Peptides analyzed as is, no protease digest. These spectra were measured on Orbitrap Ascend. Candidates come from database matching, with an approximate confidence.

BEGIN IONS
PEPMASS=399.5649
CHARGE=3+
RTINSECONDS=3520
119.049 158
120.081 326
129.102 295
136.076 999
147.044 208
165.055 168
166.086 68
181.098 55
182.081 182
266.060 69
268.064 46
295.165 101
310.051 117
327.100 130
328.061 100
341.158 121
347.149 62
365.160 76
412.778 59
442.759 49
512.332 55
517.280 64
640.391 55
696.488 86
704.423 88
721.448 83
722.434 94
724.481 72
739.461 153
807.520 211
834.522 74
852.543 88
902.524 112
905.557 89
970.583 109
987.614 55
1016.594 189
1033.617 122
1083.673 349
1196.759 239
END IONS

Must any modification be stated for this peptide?
No.

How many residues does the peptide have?
9 residues in total.

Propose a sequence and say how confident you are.
YQNRLKVLY
Certainty: firm

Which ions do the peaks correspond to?
y1 at 182.081 | y2 at 295.165 | y7 at 905.557 | y8 at 1033.617 | b7 at 902.524 | y8-NH3 at 1016.594 | b7-H2O++ at 442.759 | int. NRLK at 512.332 | immonium Y at 136.076